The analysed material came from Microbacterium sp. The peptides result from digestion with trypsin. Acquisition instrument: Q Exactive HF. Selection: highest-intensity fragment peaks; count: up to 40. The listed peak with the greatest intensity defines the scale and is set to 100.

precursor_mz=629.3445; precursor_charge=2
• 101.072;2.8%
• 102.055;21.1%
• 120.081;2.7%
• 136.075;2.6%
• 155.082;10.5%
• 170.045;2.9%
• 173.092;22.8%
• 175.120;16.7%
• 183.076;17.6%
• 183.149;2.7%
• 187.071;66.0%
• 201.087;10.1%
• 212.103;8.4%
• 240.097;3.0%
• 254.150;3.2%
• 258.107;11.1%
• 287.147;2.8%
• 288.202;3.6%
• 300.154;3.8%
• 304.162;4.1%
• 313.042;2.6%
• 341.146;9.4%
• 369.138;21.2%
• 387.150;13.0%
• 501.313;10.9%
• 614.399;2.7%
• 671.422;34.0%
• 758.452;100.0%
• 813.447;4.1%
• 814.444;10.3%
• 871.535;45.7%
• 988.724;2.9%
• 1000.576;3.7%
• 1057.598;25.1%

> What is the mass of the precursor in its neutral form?
1256.674 Da, obtained as 2 × (m/z − 1.00728).

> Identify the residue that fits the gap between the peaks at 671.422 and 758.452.
The spacing of 87.030 matches serine (S), whose residue mass is 87.032.

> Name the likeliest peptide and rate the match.
EAGEISGLNVLR
Probability correct: 0.99
Other contenders: none found

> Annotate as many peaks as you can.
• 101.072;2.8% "?"
• 102.055;21.1% "a1"
• 120.081;2.7% "?"
• 136.075;2.6% "?"
• 155.082;10.5% "?"
• 170.045;2.9% "?"
• 173.092;22.8% "a2"
• 175.120;16.7% "y1"
• 183.076;17.6% "b2-H2O"
• 183.149;2.7% "?"
• 187.071;66.0% "GE internal"
• 201.087;10.1% "b2"
• 212.103;8.4% "?"
• 240.097;3.0% "b3-H2O"
• 254.150;3.2% "?"
• 258.107;11.1% "b3"
• 287.147;2.8% "?"
• 288.202;3.6% "y2"
• 300.154;3.8% "GEI internal"
• 304.162;4.1% "?"
• 313.042;2.6% "?"
• 341.146;9.4% "?"
• 369.138;21.2% "b4-H2O"
• 387.150;13.0% "b4"
• 501.313;10.9% "y4"
• 614.399;2.7% "y5"
• 671.422;34.0% "y6"
• 758.452;100.0% "y7"
• 813.447;4.1% "?"
• 814.444;10.3% "?"
• 871.535;45.7% "y8"
• 988.724;2.9% "?"
• 1000.576;3.7% "y9"
• 1057.598;25.1% "y10"